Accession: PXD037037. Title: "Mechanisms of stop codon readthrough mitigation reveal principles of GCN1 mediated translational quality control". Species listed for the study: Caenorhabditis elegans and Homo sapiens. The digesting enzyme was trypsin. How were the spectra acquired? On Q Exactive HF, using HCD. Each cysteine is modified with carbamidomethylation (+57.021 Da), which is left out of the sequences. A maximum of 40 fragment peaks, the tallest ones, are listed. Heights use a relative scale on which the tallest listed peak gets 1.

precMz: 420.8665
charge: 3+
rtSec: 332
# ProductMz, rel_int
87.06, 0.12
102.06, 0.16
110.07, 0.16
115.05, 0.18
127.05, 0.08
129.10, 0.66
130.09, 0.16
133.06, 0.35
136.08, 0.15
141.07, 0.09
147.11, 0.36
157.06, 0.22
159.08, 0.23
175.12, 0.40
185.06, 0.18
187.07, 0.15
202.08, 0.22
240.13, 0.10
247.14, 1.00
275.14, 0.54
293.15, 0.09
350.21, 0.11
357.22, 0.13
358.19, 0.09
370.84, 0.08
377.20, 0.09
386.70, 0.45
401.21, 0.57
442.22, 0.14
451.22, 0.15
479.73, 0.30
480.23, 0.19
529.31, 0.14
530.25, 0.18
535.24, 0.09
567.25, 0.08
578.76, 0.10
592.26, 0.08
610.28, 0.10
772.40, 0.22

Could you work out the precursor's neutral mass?
Taking the proton mass 1.00728 off the m/z and then multiplying by 3 gives 1259.578 Da.

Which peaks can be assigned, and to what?
ion	m/z
y1	175.12
y3	401.21
y4	529.31
y6++	358.19
y7	772.40
y7++	386.70
y8++	451.22
y9++	479.73
b2	202.08
y8-H2O++	442.22
y11-NH3++	578.76
b2-NH3	185.06
GG internal	115.05
TG-H2O internal	141.07
TG internal	159.08
GE internal	187.07
imm. N	87.06
imm. E	102.06

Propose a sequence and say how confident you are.
SNTGEGGEKPER
Probability correct: 99%